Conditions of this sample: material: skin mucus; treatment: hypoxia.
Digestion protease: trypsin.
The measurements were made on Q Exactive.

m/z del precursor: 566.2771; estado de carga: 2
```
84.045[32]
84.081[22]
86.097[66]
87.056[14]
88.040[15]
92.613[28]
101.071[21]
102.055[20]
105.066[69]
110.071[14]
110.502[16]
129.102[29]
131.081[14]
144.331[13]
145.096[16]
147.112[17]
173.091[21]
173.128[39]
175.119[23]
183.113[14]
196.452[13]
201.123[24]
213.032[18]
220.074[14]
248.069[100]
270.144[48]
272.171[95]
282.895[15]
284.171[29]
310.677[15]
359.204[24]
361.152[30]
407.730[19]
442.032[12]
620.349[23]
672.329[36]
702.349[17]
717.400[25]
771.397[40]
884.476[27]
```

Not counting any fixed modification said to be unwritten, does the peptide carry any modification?
Yes, the peptide has carbamidomethylation on C2.

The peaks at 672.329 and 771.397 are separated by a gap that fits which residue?
The distance between the peaks is 99.068, which fits the residue mass of valine (V), 99.068.

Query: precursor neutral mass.
The expression (m/z − 1.00728) × 2 evaluates to 1130.540 Da.

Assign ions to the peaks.
147.11: y1 +K
284.17: y2 +H
672.33: y6
771.40: y7 +V
884.48: y8 +I
248.07: b2 +SC[+57.0215]
361.15: b3 +I
129.10: y1-H2O
220.07: a2
84.08: Imm-K-NH3
86.10: Imm-L/I
88.04: Imm-D
110.07: Imm-H

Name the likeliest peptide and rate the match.
SC[+57.0215]IVTTADHK 99%